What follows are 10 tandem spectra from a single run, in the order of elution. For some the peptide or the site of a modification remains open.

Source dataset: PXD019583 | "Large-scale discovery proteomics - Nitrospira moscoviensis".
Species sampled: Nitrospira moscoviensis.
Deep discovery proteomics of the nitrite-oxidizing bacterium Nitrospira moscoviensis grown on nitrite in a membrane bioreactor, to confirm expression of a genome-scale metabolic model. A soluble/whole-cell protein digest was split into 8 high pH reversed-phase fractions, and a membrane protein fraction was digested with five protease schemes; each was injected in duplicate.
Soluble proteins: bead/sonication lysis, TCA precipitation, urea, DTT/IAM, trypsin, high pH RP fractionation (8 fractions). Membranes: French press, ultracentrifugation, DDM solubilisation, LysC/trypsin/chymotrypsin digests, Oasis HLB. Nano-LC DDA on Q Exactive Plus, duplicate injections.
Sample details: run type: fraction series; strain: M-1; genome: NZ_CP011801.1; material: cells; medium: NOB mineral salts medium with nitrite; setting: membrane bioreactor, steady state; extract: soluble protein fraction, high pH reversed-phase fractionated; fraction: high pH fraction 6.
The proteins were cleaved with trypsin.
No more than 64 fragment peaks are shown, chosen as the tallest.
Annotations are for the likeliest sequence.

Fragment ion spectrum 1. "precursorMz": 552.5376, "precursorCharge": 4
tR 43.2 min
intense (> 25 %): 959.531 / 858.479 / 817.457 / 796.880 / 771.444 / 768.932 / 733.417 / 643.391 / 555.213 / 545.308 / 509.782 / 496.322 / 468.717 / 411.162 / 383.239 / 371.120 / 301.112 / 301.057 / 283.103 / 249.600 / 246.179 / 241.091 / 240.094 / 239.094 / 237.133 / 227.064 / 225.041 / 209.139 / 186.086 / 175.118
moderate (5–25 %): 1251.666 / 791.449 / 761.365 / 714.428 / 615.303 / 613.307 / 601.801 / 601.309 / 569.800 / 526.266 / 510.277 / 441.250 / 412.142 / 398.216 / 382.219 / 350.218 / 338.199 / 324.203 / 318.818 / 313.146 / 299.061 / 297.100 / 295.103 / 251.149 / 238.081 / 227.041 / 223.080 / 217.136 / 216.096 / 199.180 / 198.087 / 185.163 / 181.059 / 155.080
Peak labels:
- b3-H2O, 283.103
- y3, 383.239
- int HV, 237.133
- y8, 858.479
- y5, 643.391
- y15^2, 768.932
- b2-NH3, 227.064
- y16^3, 545.308
- b3, 301.112
- y4, 496.322
- y14^2, 733.417
- int GQ, 186.086
- y7, 771.444
- y2, 246.179
- b10-H2O^2, 468.717
- b6-H2O, 555.213
- b4-H2O, 411.162
- y9, 959.531
- int HV-CO, 209.139
- y16^2, 817.457
- int GP, 155.080
- int LH, 251.149
- int FLH, 398.216
- y6, 714.428
- b13-H2O^2, 615.303
- b4-NH3, 412.142
- int PAGR, 382.219
- int LHV, 350.218
- a2, 216.096
Call: QDGQSGPAGRPPVTSGAFLHVK via the M+1 peak, probability 0.99
Residues the ladder does not order: Q1-G3, Q4-G6, G9-V13, V21-K22

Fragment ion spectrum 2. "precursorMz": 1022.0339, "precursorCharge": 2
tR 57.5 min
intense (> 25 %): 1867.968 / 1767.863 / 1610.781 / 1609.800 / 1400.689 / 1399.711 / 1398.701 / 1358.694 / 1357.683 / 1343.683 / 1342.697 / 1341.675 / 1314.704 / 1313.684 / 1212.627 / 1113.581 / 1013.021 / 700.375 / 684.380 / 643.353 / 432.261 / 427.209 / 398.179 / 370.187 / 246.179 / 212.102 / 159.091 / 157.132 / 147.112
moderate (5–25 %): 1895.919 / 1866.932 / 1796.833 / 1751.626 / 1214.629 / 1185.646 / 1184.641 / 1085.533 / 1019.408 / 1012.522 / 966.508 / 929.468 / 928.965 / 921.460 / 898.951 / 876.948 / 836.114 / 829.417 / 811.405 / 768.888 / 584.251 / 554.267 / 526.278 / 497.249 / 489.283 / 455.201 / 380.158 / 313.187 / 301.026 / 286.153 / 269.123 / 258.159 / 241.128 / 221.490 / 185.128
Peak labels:
- immonium W, 159.091
- b12, 1341.675
- y7, 700.375
- b6, 684.380
- y1, 147.112
- y2, 246.179
- b11, 1212.627
- b13+i, 1399.711
- a12, 1313.684
- b13, 1398.701
- b16, 1609.800
- y6, 643.353
- a2, 157.132
- y13+i, 1358.694
- int PGGW, 398.179
- y3, 432.261
- parent-NH3^2+i, 1013.021
- y13, 1357.683
- b10, 1113.581
- int GPG, 212.102
- a11+i, 1185.646
- a11, 1184.641
- y17^2+i, 929.468
- parent-NH3^2, 1012.522
- b2, 185.128
- b9, 966.508
- int PGGWV, 497.249
- y8, 829.417
- int WV-CO, 258.159
- y8-H2O, 811.405
- b3, 313.187
- y4, 489.283
- y17^2, 928.965
- int GPGG, 269.123
- int WV, 286.153
Call: AIQNTRPGQFVEGPGGWVK via the M+2 peak, probability 0.99
Residues the ladder does not order: A1-I2, N4-R6, P7-Q9, P14-G15

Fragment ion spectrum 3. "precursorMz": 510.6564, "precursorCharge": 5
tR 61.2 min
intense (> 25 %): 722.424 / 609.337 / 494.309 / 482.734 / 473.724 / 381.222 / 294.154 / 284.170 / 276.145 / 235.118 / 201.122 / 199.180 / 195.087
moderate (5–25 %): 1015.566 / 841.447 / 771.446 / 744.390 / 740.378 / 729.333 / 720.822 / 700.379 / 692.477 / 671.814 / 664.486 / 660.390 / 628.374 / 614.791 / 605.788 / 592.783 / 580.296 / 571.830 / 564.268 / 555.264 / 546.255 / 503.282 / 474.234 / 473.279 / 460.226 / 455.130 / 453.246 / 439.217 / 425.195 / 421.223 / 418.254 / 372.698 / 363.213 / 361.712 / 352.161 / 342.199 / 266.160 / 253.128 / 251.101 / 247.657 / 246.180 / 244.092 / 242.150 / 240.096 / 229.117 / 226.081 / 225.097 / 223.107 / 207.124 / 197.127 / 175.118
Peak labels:
- y3, 381.222
- b3, 294.154
- int LD-CO, 201.122
- b2, 195.087
- int PH, 235.118
- y5, 609.337
- y2, 284.170
- b9^2, 482.734
- y4, 494.309
- b9-H2O^2, 473.724
- y6, 722.424
- b3-H2O, 276.145
- b8^2, 439.217
- b7, 740.378
- b4, 425.195
- b10-H2O^2, 555.264
- a3, 266.160
- b10^2, 564.268
- int LD, 229.117
- b11-H2O^2, 605.788
- y3-H2O, 363.213
- y8-H2O^2, 473.279
- b13^2, 729.333
- y6^2, 361.712
- b12^2, 671.814
- b11^2, 614.791
- int HS, 225.097
- int SY, 251.101
- y7^2, 418.254
- int QL, 242.150
- y4^2, 247.657
- int SY-CO, 223.107
- int LLD, 342.199
- int PH-CO, 207.124
- int TTIH, 453.246
- int DQ, 244.092
- b13-NH3^2, 720.822
Call: HGVMTTIHSYTNDQQLLDLPHK via the M+1 peak, probability 0.98
Residues the ladder does not order: H1-G2, T5-I7, H21-K22

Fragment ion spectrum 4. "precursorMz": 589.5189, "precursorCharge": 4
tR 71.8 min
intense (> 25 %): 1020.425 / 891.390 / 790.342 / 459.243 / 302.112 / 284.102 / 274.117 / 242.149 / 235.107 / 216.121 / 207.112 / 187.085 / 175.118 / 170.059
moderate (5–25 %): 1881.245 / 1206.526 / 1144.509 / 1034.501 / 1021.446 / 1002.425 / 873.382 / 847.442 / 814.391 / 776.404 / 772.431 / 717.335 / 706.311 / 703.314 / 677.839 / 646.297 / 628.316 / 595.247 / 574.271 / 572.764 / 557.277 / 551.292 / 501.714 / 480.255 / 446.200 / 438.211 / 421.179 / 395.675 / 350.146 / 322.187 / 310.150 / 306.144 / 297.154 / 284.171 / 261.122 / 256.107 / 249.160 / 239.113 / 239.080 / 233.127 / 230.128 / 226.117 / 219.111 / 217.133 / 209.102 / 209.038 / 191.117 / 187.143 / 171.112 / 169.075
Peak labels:
- a2, 274.117
- b2, 302.112
- y7, 891.390
- y3, 459.243
- y5^3, 235.107
- y6, 790.342
- y1, 175.118
- y8, 1020.425
- b2-H2O, 284.102
- int LQ, 242.149
- y4, 574.271
- int PQ, 226.117
- int THA, 310.150
- y5, 703.314
- int TH, 239.113
- y2, 322.187
- y8-H2O, 1002.425
- y7^2, 446.200
- y3^2, 230.128
- int APQ, 297.154
- y9, 1206.526
- y9-NH3^2, 595.247
- y6^2, 395.675
- int HA, 209.102
- y7-H2O, 873.382
- int LQTH, 480.255
- y8-H2O^2, 501.714
Call: DWLQTHAPQAWETSEDHFR via the M+1 peak, probability 0.98
Residues the ladder does not order: D1-W2, L3-A10

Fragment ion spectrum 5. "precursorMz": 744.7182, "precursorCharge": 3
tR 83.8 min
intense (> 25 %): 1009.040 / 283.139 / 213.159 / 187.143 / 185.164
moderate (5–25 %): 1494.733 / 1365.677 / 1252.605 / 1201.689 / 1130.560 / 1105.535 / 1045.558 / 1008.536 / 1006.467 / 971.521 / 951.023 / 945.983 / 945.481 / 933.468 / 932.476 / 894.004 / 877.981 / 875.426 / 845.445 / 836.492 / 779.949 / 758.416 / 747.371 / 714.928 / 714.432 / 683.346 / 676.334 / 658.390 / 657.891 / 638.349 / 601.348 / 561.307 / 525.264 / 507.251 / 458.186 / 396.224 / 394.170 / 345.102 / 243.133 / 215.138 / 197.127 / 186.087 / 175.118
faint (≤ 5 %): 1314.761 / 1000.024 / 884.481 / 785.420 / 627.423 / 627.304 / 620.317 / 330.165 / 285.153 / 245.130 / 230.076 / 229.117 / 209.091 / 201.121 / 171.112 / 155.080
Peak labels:
- a2, 185.164
- b2, 213.159
- int PGQ, 283.139
- y9, 1006.467
- y5, 561.307
- y1, 175.118
- y11, 1252.605
- y8, 875.426
- y7, 747.371
- y10, 1105.535
- int PGQLE, 525.264
- y6, 676.334
- y12, 1365.677
- y17^2+i, 945.983
- int PGQLEI, 638.349
- y13, 1494.733
- y17^2, 945.481
- int PGQL, 396.224
- y12^2, 683.346
Call: LVEPGQLEIFVMQADGSNKR via the M+1 peak, probability 0.99
Residues the ladder does not order: L1-V2, P4-L7, G16-K19

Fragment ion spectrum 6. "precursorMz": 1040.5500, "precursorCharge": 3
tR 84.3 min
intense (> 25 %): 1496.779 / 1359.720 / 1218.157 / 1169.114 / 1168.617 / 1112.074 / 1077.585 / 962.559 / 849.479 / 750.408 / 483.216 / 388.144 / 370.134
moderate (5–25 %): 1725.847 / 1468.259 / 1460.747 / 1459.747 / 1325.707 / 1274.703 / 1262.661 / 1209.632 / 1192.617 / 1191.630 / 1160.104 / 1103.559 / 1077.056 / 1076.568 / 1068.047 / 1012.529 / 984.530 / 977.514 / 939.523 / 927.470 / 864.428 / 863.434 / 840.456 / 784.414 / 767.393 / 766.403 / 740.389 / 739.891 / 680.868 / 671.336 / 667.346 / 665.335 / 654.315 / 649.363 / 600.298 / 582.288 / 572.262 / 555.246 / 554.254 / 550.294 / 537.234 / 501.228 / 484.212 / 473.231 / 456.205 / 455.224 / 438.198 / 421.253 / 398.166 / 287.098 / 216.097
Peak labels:
- y12, 1359.720
- y21^2+i, 1169.114
- y20^2, 1112.074
- y22^2, 1218.157
- y13, 1496.779
- y8, 962.559
- y21^2, 1168.617
- y6, 750.408
- y7, 849.479
- y9, 1077.585
- int N[+0.9840]GNT, 388.144
- y18^2, 1012.529
- y3, 421.253
- y19^2, 1076.568
- y19-NH3^2, 1068.047
- int N[+0.9840]GN, 287.098
- y10, 1191.630
- b6-H2O, 554.254
- y4, 550.294
- y15, 1725.847
- y23^2, 1274.703
- y22-NH3^2, 1209.632
- y16^2, 927.470
- y11, 1262.661
- b6, 572.262
- y13-NH3^2, 740.389
- y27^2, 1468.259
- y21-NH3^2, 1160.104
- y5, 649.363
- b8-NH3, 767.393
- b7-H2O, 667.346
- y20-NH3^2, 1103.559
- y13-H2O^2, 739.891
- b8, 784.414
- int NT, 216.097
- y15^2, 863.434
- y27-NH3^2, 1459.747
- b8-H2O, 766.403
- int PAND, 398.166
Call: AIN[+0.9840]GNTIVLAQGLKNDHPANDIVTVEFVR, probability 0.75 / anything else, probability 0.25

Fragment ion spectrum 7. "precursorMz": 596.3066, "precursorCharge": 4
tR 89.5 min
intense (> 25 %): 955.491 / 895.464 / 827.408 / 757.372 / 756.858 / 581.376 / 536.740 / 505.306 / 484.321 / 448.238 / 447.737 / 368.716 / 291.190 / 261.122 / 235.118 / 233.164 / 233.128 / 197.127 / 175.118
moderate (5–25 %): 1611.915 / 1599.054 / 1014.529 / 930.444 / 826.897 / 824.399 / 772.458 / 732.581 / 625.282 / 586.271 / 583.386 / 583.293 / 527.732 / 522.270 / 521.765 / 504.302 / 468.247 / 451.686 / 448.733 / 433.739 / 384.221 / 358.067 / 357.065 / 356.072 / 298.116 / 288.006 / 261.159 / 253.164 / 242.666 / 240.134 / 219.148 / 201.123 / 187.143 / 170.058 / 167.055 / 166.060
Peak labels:
- y5, 581.376
- y4, 484.321
- y1, 175.118
- y5^2, 291.190
- b10^2, 536.740
- b16-NH3^2, 827.408
- b14^2, 756.858
- b16-H2O^2, 826.897
- b11^2, 586.271
- b10-H2O^2, 527.732
- y15^2, 824.399
- y4^2, 242.666
Call: GITNLHVPSDVIIDASMPPVIR, carrying a calcium ion in place of two protons (+37.947 Da) at an undetermined site, probability 0.40 / anything else, probability 0.60

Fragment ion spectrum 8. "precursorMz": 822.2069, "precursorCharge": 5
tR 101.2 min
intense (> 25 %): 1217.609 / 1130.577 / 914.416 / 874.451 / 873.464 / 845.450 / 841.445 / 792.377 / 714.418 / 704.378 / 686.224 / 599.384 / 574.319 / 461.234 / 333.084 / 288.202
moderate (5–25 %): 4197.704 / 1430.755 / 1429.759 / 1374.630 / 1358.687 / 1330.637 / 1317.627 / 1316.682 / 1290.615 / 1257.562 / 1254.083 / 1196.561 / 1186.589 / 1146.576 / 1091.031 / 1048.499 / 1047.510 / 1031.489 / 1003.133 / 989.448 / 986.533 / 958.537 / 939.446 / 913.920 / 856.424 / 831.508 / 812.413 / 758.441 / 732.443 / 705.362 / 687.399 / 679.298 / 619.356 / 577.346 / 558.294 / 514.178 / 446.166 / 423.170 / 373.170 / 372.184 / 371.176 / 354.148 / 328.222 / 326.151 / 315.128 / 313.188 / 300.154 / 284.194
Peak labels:
- y5, 574.319
- y4, 461.234
- y8, 873.464
- b6, 792.377
- b7, 939.446
- y9, 986.533
- y6, 687.399
- int IAD, 300.154
- y7, 758.441
- b5, 679.298
- y3-H2O, 372.184
- y3-NH3, 373.170
- int GIL, 284.194
- b23^2, 1317.627
- int ADQ, 315.128
- int IAQ, 313.188
Call: MRNNYLFTSESVTEGHPDKIADQISDGILDAIIAQDK via the M+2 peak, probability 0.85 / anything else, probability 0.15
Residues the ladder does not order: M1-Y5, T8-Q23, I24-I28, A34-K37

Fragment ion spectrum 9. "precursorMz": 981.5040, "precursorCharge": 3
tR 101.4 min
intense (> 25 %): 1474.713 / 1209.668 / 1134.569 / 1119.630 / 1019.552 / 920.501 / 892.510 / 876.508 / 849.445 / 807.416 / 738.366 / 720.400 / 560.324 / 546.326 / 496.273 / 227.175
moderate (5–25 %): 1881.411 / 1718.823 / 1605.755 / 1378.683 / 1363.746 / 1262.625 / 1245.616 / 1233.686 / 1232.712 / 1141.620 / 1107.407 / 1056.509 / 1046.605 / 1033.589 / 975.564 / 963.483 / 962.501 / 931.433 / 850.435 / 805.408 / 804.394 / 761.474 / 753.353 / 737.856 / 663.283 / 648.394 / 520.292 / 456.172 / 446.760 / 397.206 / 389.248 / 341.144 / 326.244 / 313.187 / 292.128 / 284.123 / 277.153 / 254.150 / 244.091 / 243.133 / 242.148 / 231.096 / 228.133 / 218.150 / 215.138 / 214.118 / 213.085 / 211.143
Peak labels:
- b2, 227.175
- y8, 876.508
- y11, 1209.668
- y10, 1046.605
- y6, 648.394
- y9, 975.564
- y7, 761.474
- b3, 326.244
Call: LIVWGGGHNGYYGNELYAVDLSTLTVK via the M+3 peak, probability 0.80 / LIVWGGGHN[+0.9840]GYYGNELYAVDLSTLTVK via the M+2 peak, probability 0.05

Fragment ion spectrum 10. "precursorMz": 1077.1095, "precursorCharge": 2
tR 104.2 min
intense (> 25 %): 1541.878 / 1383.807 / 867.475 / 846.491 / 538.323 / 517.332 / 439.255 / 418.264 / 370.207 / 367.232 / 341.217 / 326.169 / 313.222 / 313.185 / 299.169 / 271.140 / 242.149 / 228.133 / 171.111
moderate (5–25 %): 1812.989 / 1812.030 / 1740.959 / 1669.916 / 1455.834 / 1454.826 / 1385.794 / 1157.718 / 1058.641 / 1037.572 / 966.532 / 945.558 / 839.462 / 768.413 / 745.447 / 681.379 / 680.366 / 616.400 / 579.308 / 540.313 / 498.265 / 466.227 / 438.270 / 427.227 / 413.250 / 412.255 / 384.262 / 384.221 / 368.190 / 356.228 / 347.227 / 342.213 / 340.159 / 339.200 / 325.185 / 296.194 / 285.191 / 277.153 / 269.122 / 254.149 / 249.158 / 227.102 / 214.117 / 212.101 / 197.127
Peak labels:
- y13, 1383.807
- b3, 228.133
- a4, 313.222
- int GIAA, 313.185
- int GIA, 242.149
- b2, 171.111
- y8, 846.491
- int AAGA, 271.140
- int PEV, 326.169
- y15, 1541.878
- b4, 341.217
- int PEVLV, 538.323
- int PEVL, 439.255
- y4, 418.264
- y5, 517.332
- y17, 1669.916
- y14+i, 1455.834
- y9, 945.558
- b5, 412.255
- y7, 745.447
- y18, 1740.959
- y6, 616.400
- y14, 1454.826
- y10, 1058.641
- b9-H2O, 680.366
- y3, 347.227
- a5, 384.262
- b7, 540.313
- y19, 1812.030
- y11, 1157.718
Call: AVGIAAGASAPEVLVTEVVASLK via the M+1 peak, probability 0.99
Residues the ladder does not order: A1-V2, P11-E12, S21-K23